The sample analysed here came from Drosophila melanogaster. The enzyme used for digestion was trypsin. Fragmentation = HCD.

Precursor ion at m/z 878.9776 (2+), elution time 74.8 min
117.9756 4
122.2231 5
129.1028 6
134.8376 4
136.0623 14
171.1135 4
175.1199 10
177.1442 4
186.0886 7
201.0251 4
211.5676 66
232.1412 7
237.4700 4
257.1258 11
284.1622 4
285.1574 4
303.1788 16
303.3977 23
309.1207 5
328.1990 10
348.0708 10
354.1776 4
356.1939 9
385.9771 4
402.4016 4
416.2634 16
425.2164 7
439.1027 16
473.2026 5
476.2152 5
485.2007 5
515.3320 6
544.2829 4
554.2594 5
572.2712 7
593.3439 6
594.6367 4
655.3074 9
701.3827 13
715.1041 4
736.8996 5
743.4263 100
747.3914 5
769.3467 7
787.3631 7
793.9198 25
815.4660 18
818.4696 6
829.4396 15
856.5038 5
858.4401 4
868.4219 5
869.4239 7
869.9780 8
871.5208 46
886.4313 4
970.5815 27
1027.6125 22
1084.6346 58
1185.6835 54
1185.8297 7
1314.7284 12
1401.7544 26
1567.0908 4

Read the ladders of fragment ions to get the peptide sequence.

From precursor m/z 878.9776 and charge 2+, the neutral mass comes to 1755.941 Da.

Take water plus a proton (19.018) as the start and read the y series from the C-terminus:
y1 175.1199: +156.1021 = R
y2 232.1412: +57.0213 = G
y3 303.1788: +71.0376 = A
y4 416.2634: +113.0846 = L/I
y5 515.3320: +99.0686 = V
y7 743.4263: +228.0943 = a gap that could be D + L/I, or E + V, or M + P, or N + N
y8 871.5208: +128.0945 = K
y9 970.5815: +99.0607 = V
y10 1027.6125: +57.0310 = G
y11 1084.6346: +57.0221 = G
y12 1185.6835: +101.0489 = T
y13 1314.7284: +129.0449 = E
y14 1401.7544: +87.0260 = S
What remains between the final y ion and the whole peptide (MH+)? 355.19 = an unread stretch

We read the b series from the N-terminus, starting from a proton (1.007):
b2 171.1135: +170.1062 = a gap that could be A + V, or G + L/I
b? 285.1574: +114.0439 = possibly N, or G + G
b? 356.1939: +71.0365 = A
b? 572.2712: +216.0773 = a gap that could be D + T, or E + S
b? 787.3631: +215.0919 = a gap that could be N + T, or Q + S
b? 886.4313: +99.0682 = V

Putting the steps together: <gap 170.1062><gap 114.0439>ASETGGVK<gap 228.0943>VLAGR. This is not a full sequence. L stands for leucine or isoleucine, which have the same mass.

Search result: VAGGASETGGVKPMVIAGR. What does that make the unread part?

170.1062: VA, 170.106 by calculation
114.0439: GG, 114.043 by calculation
228.0943: PM, 228.093 by calculation
Its calculated mass is 1755.930 Da, and the precursor gives 1755.941.

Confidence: 99%
Annotated peaks: 171.1135: b2, 175.1199: y1, 186.0886: int. AGG, 232.1412: y2, 257.1258: int. AGGA, 285.1574: b4, 303.1788: y3, 328.1990: a5, 356.1939: b5, 416.2634: y4, 425.2164: b6-H2O, 515.3320: y5, 554.2594: b7-H2O, 572.2712: b7, 593.3439: y12++, 655.3074: b8-H2O, 701.3827: y14++, 736.8996: y15++, 743.4263: y7, 769.3467: b10-H2O, 787.3631: b10, 793.9198: y17++, 829.4396: y18++, 858.4401: a11, 868.4219: b11-H2O, 869.9780: precursor-H2O++, 871.5208: y8, 886.4313: b11, 970.5815: y9, 1027.6125: y10, 1084.6346: y11, 1185.6835: y12, 1314.7284: y13, 1401.7544: y14